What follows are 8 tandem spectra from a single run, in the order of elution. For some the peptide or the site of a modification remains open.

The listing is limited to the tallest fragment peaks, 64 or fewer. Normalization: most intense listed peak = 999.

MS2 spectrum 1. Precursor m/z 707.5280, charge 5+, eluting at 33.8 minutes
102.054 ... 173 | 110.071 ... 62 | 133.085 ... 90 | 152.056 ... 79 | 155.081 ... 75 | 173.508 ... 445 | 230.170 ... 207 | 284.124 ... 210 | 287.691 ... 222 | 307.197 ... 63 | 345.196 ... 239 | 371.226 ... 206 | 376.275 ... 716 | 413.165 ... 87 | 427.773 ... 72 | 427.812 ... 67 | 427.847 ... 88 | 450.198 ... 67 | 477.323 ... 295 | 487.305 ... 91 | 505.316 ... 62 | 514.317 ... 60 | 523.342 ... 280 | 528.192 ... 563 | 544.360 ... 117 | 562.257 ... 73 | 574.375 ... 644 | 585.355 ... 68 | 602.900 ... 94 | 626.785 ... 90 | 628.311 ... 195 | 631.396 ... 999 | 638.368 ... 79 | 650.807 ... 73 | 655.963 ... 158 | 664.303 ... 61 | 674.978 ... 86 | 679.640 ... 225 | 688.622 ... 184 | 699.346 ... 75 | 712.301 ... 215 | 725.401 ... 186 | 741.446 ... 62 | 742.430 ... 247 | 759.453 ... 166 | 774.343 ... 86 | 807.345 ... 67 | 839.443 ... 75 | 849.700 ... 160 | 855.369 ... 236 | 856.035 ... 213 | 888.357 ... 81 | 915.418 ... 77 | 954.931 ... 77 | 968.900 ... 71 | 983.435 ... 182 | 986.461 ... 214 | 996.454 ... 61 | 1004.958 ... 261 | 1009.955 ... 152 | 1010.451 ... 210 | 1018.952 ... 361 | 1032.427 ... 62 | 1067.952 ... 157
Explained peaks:
* 376.275 = y1 +K(+229.16)
* 477.323 = y2 +T
* 574.375 = y3 +P
* 287.691 = y3++
* 631.396 = y4 +G
* 759.453 = y5 +Q
* 345.196 = b1 +(+229.16)-D
* 628.311 = b4 +PAD
* 699.346 = b5 +A
* 915.418 = b7 +SE
* 986.461 = b8 +A
* 626.785 = b10++ +HE
* 1032.427 = b18++
* 688.622 = b18+++
* 1067.952 = b19++ +A
* 712.301 = b19+++
* 307.197 = y4-H2O++
* 741.446 = y5-H2O
* 742.430 = y5-NH3
* 371.226 = y5-H2O++
* 954.931 = b17-H3PO4++
* 983.435 = b18-H3PO4++
* 1018.952 = b19-H3PO4++
* 155.081 = PG internal
* 284.124 = PAD internal
* 413.165 = PGEE internal
* 528.192 = PGEED internal
* 102.054 = imm E
* 110.071 = imm H
* 230.170 = whole tag
Sequence: (+229.16)-DPADASEAHES(+79.97)SSRGEAGAPGEEDIQGPTK(+229.16)
Estimated probability: 35%
Lower-ranked matches: (+229.16)-DPADASEAHESS(+79.97)SRGEAGAPGEEDIQGPTK(+229.16) (prob. 30%); (+229.16)-DPADASEAHESSS(+79.97)RGEAGAPGEEDIQGPTK(+229.16) (prob. 30%)
From protein: Secretogranin-1 (CHGB, P05060)

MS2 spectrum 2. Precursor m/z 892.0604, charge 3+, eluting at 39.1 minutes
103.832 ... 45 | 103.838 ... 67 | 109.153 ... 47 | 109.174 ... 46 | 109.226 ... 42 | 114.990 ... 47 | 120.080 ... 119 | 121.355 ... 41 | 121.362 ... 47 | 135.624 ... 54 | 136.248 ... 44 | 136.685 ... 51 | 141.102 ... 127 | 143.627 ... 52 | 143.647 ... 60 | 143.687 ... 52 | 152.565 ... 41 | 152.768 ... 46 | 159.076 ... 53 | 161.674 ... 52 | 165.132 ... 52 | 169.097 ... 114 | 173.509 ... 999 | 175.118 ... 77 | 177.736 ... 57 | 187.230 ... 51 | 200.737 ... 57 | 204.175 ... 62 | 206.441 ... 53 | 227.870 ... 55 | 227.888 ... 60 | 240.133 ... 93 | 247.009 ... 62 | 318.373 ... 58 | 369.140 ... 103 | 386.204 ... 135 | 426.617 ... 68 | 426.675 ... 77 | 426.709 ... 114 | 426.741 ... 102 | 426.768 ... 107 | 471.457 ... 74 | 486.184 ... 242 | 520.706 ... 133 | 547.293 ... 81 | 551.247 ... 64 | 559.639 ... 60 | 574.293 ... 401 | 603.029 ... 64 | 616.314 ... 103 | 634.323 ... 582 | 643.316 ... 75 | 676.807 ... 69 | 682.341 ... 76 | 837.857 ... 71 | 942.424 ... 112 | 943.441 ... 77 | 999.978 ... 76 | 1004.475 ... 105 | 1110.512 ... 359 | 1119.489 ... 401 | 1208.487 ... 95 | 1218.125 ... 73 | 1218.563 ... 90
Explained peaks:
* 175.118 = y1 +R
* 574.293 = y5
* 520.706 = y9++
* 1208.487 = y11 +PA
* 547.293 = b3 +(+229.16)-ETS
* 634.323 = b4 +S
* 1004.475 = b8
* 1119.489 = b9 +D
* 1218.563 = b10 +V
* 643.316 = y6-H3PO4
* 942.424 = y9-H3PO4
* 1110.512 = y11-H3PO4
* 616.314 = b4-H2O
* 486.184 = PGTDD internal
* 120.080 = imm F
Sequence: (+229.16)-ETSSPGTDDVFTPAPSDS(+79.97)PSSQR
Estimated probability: 85%
Modified residues: a TMT 6/10/11-plex tag on the N-terminus and phosphorylation on S18
Theoretical neutral mass: 2673.1646 Da
From protein: Sodium/hydrogen exchanger 1 (SLC9A1, P19634)

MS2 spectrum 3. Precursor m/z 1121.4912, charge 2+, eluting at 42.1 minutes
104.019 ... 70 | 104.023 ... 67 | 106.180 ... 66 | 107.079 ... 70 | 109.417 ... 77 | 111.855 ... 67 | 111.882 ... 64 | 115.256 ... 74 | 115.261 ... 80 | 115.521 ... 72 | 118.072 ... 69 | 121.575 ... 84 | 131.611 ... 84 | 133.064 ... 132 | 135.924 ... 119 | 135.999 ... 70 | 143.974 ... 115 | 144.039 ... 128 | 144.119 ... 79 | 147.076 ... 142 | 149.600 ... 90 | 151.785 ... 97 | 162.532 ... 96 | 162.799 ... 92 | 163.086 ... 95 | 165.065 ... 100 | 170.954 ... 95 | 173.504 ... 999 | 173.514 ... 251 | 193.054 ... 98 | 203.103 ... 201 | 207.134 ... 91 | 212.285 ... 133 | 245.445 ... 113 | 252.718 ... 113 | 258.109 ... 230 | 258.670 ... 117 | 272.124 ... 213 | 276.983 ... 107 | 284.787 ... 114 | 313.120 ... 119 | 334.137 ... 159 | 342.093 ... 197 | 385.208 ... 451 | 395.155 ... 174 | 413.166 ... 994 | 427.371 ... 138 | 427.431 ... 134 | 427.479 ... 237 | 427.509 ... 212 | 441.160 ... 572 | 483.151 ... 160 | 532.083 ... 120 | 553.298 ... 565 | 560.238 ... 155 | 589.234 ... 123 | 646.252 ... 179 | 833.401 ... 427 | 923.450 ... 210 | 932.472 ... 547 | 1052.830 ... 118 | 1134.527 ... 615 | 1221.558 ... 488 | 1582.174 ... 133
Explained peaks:
* 203.103 = y2 +PS
* 833.401 = b5
* 932.472 = b6 +V
* 1134.527 = b8 +SD
* 1221.558 = b9 +S
* 272.124 = y3-H3PO4
* 385.208 = y4-H3PO4
* 553.298 = y6-H3PO4
* 923.450 = y10-H3PO4
Sequence: (+229.16)-SNEC(+57.02)LVSDSPEGSPALS(+79.97)PS
Estimated probability: 90%
Modified residues: a TMT 6/10/11-plex tag on the N-terminus, carbamidomethylation on C4 and phosphorylation on S17
Theoretical neutral mass: 2240.9711 Da
From protein: RUN domain-containing protein 3A (RUNDC3A, Q59EK9)

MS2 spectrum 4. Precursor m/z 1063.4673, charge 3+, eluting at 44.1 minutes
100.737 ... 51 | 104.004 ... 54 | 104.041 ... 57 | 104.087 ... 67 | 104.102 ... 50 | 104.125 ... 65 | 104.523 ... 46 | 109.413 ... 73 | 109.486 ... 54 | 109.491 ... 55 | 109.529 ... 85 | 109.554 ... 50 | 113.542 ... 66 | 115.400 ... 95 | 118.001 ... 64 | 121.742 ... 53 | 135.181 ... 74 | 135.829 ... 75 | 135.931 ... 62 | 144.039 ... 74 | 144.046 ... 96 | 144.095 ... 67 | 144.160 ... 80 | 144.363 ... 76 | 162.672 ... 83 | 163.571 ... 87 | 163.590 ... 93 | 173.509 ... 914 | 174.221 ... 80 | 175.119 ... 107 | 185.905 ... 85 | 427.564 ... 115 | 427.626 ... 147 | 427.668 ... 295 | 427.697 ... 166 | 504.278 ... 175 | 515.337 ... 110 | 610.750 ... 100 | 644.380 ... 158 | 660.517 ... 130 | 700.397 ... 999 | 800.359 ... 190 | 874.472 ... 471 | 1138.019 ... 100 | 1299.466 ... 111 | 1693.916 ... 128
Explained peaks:
* 175.119 = y1 +R
* 504.278 = y4 +SLE
* 700.397 = y6 +PV
* 515.337 = b3 +(+229.16)-TAL
* 644.380 = b4 +E
* 874.472 = b6 +TE
* 800.359 = y15-H3PO4++
Sequence: (+229.16)-TALETESQDSAEPSGSEEES(+79.97)DPVSLER
Estimated probability: 45%
Lower-ranked matches: (+229.16)-TALETESQDSAEPSGS(+79.97)EEESDPVSLER (prob. 20%); (+229.16)-TALETESQDSAEPS(+79.97)GSEEESDPVSLER (prob. 20%)
From protein: Nestin (NES, P48681)

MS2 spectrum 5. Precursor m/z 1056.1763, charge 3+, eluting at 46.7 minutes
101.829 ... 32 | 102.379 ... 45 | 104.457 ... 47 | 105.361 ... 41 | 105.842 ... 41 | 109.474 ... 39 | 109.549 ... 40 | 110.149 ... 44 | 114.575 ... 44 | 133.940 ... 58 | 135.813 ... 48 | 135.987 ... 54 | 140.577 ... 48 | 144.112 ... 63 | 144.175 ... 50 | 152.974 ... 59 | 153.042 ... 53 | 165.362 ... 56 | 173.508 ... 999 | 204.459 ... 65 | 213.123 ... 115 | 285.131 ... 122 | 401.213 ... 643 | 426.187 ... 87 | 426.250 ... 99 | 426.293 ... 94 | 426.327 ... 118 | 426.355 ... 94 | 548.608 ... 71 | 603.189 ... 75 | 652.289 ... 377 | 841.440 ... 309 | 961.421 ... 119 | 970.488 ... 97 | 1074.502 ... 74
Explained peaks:
* 401.213 = y3 +PER
* 841.440 = y7
* 970.488 = y8 +E
* 652.289 = b4
* 961.421 = b7 +PPD
* 1074.502 = b8 +L
Sequence: (+229.16)-SS(+79.97)PAPPDLPTPGSAAGVQQEEPETIPER
Estimated probability: 55%
Lower-ranked matches: (+229.16)-S(+79.97)SPAPPDLPTPGSAAGVQQEEPETIPER (prob. 5%)

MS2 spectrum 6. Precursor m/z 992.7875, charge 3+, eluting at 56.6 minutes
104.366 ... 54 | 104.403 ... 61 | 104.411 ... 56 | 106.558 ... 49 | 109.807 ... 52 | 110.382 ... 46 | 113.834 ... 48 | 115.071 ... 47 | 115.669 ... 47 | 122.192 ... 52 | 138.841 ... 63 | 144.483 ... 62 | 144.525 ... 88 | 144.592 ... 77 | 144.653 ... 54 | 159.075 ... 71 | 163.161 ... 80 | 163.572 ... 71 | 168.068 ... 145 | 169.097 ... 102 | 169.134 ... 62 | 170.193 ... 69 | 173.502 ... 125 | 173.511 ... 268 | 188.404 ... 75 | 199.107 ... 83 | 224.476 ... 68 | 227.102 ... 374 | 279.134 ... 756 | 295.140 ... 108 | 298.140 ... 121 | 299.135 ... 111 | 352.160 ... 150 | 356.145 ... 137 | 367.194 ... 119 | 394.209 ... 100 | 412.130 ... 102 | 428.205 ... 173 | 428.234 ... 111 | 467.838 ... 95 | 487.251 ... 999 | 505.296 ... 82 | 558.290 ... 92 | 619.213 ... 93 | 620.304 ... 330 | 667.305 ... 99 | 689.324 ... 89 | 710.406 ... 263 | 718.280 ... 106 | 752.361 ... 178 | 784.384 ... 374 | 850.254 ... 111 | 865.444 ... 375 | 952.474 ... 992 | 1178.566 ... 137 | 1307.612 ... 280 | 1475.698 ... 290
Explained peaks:
* 487.251 = y6
* 558.290 = y7 +A
* 784.384 = y9 +PE
* 505.296 = b2 +(+229.16)-FQ
* 752.361 = b4 +SC(+57.02)
* 865.444 = b5 +L
* 952.474 = b6 +S
* 1178.566 = b8 +PE
* 1307.612 = b9 +E
* 1475.698 = b11 +PA
* 159.075 = SA internal
* 169.097 = PA internal
* 199.107 = PE-CO internal
* 227.102 = PE internal
* 298.140 = EPA internal
* 299.135 = PGGS internal
* 356.145 = PEE internal
* 619.213 = PES(+79.97)PQ internal
* 718.280 = PES(+79.97)PQV internal
Sequence: (+229.16)-FQSC(+57.02)LSPEEPAPES(+79.97)PQVPEAPGGSAV
Estimated probability: 90%
Modified residues: a TMT 6/10/11-plex tag on the N-terminus, carbamidomethylation on C4 and phosphorylation on S14
Theoretical neutral mass: 2975.3463 Da
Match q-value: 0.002
From protein: TSC22 domain family protein 3 (TSC22D3, Q99576)

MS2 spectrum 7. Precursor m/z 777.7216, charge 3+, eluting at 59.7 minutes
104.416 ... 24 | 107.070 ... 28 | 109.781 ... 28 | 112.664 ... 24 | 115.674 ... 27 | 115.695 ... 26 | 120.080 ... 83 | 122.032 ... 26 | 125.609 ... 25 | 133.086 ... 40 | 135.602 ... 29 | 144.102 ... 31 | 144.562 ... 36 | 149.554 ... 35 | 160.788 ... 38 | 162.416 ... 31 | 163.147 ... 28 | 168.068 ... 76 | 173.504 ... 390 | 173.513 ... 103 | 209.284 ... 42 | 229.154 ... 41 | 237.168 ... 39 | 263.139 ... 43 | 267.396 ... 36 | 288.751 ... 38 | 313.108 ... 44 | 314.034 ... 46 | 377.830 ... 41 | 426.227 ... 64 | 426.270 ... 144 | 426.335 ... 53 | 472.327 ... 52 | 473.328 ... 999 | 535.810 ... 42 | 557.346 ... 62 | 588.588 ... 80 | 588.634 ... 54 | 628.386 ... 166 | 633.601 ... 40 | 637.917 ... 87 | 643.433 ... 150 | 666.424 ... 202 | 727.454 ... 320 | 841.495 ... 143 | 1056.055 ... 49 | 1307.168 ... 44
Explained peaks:
* 473.328 = y2 +PK(+229.16)
* 237.168 = y2++
* 643.433 = y4 +GI
* 557.346 = b3 +(+229.16)-VVE
* 628.386 = b4 +A
* 727.454 = b5 +V
* 841.495 = b6 +N
* 120.080 = imm F
Sequence: (+229.16)-VVEAVNSDSDS(+79.97)EFGIPK(+229.16)
Estimated probability: 40%
Lower-ranked matches: (+229.16)-VVEAVNSDS(+79.97)DSEFGIPK(+229.16) (prob. 30%); (+229.16)-VVEAVNS(+79.97)DSDSEFGIPK(+229.16) (prob. 15%)
From protein: DNA topoisomerase 2-beta (TOP2B, Q02880)

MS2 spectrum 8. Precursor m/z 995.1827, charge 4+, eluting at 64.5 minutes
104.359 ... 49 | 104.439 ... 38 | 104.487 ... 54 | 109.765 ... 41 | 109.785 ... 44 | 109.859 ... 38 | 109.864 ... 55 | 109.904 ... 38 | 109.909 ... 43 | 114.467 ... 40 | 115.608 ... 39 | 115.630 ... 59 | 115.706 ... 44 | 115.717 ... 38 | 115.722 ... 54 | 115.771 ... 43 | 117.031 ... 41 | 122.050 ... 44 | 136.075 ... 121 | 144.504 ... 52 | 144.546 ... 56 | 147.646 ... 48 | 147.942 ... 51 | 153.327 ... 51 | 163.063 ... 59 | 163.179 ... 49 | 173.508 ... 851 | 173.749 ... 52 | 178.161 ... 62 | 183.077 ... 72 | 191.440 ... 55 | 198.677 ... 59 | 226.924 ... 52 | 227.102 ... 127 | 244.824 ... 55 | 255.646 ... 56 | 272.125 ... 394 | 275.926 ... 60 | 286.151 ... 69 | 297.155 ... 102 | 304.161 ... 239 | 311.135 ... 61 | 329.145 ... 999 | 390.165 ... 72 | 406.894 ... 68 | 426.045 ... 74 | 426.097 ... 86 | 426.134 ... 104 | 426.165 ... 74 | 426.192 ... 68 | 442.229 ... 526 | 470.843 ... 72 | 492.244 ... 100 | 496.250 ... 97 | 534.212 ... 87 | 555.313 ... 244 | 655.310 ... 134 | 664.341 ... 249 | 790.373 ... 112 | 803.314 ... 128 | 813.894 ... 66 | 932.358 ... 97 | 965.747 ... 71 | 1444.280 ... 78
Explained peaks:
* 304.161 = y2 +ER
* 534.212 = y4 +DD
* 272.125 = b3 +(+42.01)-SAA
* 329.145 = b4 +G
* 442.229 = b5 +L
* 555.313 = b6 +L
* 286.151 = y2-H2O
* 803.314 = y7-H3PO4
* 932.358 = y8-H3PO4
* 183.077 = b2-H2O
* 311.135 = b4-H2O
* 227.102 = PE internal
* 297.155 = PAQ internal
* 390.165 = PEY internal
* 492.244 = PPAPE internal
* 496.250 = PAQAGA internal
* 655.310 = PPAPEY internal
* 136.075 = imm Y
Sequence: (+42.01)-SAAGLLAPAPAQAGAPPAPEYYPEEDEELES(+79.97)AEDDER
Estimated probability: 55%

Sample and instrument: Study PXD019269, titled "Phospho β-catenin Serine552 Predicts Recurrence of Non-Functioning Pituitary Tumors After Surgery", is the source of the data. Organism(s): Homo sapiens. SDS lysis of frozen tumour tissue, pooling per subgroup, trypsin digestion, TMT 4-plex labelling, basic pH RP fractionation into 12 fractions, TiO2 phosphopeptide enrichment; nanoLC-MS/MS on Orbitrap Fusion/Velos, HCD, data-dependent. The sample: material: pituitary tumour tissue; clinical group: non-functioning pituitary tumour; extract: TiO2 phosphopeptide enrichment; tmt channels: non-invasive/non-recurrent (126), invasive (127, 129), recurrent (130); fraction: bRPLC fraction 1. For digestion, trypsin was used. Fragment ions were generated by HCD.